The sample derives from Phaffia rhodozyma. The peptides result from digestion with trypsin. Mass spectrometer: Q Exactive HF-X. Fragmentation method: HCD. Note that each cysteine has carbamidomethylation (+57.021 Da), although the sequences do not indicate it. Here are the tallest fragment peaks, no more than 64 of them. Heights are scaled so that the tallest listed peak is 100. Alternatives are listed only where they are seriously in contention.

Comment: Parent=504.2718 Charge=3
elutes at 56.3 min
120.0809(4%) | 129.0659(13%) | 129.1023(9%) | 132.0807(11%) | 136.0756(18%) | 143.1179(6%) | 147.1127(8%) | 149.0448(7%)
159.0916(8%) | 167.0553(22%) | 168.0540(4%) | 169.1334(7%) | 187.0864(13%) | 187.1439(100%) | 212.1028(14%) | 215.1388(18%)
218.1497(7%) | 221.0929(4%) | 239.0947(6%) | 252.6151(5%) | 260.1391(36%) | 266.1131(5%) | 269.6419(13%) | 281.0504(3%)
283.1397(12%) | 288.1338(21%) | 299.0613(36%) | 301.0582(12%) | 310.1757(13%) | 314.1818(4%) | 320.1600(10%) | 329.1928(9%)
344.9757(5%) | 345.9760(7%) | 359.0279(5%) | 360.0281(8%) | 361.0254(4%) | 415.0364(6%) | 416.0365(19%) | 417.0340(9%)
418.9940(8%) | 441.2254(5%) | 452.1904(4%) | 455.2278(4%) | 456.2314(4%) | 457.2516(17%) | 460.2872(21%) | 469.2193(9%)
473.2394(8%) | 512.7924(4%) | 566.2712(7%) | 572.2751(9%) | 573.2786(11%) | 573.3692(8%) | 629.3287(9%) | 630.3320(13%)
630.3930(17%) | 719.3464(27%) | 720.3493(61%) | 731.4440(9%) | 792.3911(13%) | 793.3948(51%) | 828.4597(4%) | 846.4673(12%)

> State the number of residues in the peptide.
Length: 13 residues.

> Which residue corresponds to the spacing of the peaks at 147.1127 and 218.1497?
Gap of 71.0370 observed, consistent with residue mass 71.0371 for alanine (A).

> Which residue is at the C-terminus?
Lysine (K).

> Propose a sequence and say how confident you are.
{"NPAWPVDTGLK[GG]AK": 0.99}

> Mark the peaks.
129.1023 y1-H2O+
147.1127 y1+
159.0916 immonium W
212.1028 b2+
218.1497 y2+
266.1131 b3-NH3+
283.1397 b3+
441.2254 a4+
452.1904 b4-NH3+
460.2872 y3+
469.2193 b4+
512.7924 y9-H2O++
566.2712 b5+
573.3692 y4+
630.3930 y5+
731.4440 y6+
828.4597 y7-H2O+
846.4673 y7+
Probable second peptide in the scan: TWFDQPGR/2 at m/z 503.74, with b2+ 288.1338, y3+ 329.1928, y4+ 457.2516, y5+ 572.2751, y6+ 719.3464